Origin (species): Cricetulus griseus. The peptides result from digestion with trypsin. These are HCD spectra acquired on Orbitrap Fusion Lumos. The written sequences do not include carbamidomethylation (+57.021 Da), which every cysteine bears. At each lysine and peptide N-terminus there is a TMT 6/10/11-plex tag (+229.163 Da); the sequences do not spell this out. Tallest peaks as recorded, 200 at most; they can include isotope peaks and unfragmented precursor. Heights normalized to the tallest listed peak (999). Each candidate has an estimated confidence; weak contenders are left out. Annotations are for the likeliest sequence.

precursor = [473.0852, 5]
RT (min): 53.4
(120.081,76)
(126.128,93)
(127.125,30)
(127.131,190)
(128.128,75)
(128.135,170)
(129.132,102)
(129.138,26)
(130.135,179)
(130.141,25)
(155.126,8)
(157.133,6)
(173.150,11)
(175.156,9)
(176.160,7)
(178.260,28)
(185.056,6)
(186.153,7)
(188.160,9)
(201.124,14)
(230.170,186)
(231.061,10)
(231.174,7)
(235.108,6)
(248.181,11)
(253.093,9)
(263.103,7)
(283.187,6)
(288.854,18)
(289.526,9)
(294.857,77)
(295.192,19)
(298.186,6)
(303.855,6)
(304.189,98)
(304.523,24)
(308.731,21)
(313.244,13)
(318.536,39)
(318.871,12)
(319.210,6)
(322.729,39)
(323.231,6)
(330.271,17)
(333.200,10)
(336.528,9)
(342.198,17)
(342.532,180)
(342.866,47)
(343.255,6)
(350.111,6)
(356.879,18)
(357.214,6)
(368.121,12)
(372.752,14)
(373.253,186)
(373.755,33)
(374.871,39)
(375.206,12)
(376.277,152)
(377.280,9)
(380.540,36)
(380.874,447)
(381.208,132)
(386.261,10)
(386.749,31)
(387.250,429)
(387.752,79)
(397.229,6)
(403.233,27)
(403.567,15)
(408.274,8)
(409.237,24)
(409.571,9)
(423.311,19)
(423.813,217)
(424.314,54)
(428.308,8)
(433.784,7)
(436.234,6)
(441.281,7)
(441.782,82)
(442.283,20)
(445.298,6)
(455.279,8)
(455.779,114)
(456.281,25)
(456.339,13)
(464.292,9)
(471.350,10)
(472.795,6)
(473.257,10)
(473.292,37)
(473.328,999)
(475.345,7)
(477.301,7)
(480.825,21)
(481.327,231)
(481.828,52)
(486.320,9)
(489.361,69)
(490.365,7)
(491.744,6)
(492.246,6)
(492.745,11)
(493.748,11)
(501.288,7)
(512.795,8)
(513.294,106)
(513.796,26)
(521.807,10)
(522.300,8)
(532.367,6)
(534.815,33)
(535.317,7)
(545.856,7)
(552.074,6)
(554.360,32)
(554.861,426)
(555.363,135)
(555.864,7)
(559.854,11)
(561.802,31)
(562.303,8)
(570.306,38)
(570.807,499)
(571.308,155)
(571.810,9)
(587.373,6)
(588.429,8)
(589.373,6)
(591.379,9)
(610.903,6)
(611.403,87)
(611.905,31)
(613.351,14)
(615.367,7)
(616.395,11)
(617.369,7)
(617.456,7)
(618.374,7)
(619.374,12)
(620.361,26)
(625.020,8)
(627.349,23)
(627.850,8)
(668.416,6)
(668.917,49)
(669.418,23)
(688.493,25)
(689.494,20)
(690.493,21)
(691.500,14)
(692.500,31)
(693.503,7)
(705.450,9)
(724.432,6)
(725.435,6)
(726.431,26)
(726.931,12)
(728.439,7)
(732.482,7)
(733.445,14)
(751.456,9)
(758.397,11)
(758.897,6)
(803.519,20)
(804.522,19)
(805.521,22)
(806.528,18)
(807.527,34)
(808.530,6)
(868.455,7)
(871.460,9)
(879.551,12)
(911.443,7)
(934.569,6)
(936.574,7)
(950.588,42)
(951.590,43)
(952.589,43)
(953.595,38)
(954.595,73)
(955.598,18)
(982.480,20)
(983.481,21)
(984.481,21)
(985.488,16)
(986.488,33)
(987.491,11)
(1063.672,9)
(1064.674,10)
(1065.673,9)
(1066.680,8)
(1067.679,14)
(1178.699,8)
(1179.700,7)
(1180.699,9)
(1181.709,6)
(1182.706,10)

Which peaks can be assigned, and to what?
120.081 immonium F, 126.128 tag reporter, 127.125 tag reporter, 127.131 tag reporter, 128.128 tag reporter, 128.135 tag reporter, 129.132 tag reporter, 129.138 tag reporter, 130.135 tag reporter, 130.141 tag reporter, 230.170 tag ion, 231.061 int DD, 231.174 tag ion isotope, 235.108 int FD-CO, 253.093 int HD, 263.103 int FD, 304.189 b4+++, 304.523 b4+++ isotope, 322.729 b2++, 323.231 b2++ isotope, 342.532 b5+++, 342.866 b5+++ isotope, 368.121 int HDD, 376.277 y1, 377.280 y1 isotope, 380.874 b6+++, 381.208 b6+++ isotope, 387.250 b3++, 387.752 b3++ isotope, 423.813 y3++, 424.314 y3++ isotope, 445.298 int DK-CO, 455.779 b4++, 456.281 b4++ isotope, 471.350 y2-H2O, 473.292 int DK, 481.327 y4++, 481.828 y4++ isotope, 489.361 y2, 490.365 y2 isotope, 513.294 b5++, 513.796 b5++ isotope, 545.856 y5-H2O++, 554.861 y5++, 555.363 y5++ isotope, 555.864 y5++ 2nd isotope, 561.802 b6-H2O++, 562.303 b6-H2O++ isotope, 570.807 b6++, 571.308 b6++ isotope, 571.810 b6++ 2nd isotope, 611.403 y6++, 611.905 y6++ isotope, 620.361 int FDK, 625.020 b10+++, 627.349 b7++, 627.850 b7++ isotope, 668.917 y7++, 669.418 y7++ isotope, 726.431 y8++, 726.931 y8++ isotope, 733.445 int IFDK, 758.397 b9++, 758.897 b9++ isotope

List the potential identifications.
GKEHDDIFDKLK, probability 0.99

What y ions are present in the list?
y1, y2, y3, y4, y5, y6, y7 and y8.

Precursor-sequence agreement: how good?
The mass error is +0.9 ppm, as the calculated m/z is 473.0848.

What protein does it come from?
Dynamin-like GTPase OPA1, mitochondrial (Opa1, A0A9J7FY79), residues 821 to 832.

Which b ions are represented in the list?
b2, b3, b4, b5, b6, b7, b9 and b10.